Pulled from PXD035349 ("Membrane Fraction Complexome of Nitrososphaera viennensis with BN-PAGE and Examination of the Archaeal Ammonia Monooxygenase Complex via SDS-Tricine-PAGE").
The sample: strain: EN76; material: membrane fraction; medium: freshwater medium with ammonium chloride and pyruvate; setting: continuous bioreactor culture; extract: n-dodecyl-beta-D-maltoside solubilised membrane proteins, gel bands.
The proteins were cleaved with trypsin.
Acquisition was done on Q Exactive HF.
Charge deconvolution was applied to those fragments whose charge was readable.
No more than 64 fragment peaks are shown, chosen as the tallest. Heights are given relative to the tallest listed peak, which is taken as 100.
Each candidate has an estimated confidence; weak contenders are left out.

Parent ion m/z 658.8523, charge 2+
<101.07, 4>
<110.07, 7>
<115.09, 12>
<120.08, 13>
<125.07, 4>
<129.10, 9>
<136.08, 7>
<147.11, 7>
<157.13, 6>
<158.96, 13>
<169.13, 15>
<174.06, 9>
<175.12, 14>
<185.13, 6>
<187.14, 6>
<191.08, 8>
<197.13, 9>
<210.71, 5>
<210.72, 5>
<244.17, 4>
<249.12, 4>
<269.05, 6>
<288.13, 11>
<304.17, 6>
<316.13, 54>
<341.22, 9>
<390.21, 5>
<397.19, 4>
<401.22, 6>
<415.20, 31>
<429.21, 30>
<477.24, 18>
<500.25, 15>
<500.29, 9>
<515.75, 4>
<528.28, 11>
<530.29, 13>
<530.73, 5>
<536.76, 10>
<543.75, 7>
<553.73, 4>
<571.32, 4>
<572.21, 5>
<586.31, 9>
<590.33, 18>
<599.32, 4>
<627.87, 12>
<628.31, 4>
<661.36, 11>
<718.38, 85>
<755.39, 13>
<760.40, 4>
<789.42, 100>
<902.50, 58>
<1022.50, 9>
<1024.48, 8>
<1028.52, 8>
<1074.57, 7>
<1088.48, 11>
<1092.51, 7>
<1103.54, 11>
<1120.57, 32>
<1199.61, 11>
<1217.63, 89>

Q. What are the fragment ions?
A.
- 175.12: y1+
- 390.21: y3+
- 477.24: y4+
- 590.33: y5+
- 661.36: y6+
- 718.38: y7+
- 789.42: y8+
- 902.50: y9+
- 1120.57: y10+
- 1217.63: y11+
- 197.13: b2+
- 415.20: b3+
- 528.28: b4+
- 599.32: b5+
- 1103.54: y10-NH3+
- 1199.61: y11-H2O+
- 397.19: b3-H2O+
- 169.13: a2+
- 500.29: a4+
- 571.32: a5+
- 157.13: LA-CO internal
- 185.13: LA internal
- 288.13: PW[Dioxidation]-CO internal
- 316.13: PW[Dioxidation] internal
- 429.21: PW[Dioxidation]L internal
- 500.25: PW[Dioxidation]LA internal
- 628.31: PW[Dioxidation]LAGA internal
- 101.07: imm. Q

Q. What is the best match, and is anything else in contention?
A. {"VPW[Dioxidation]LAGAISSQR": 0.90}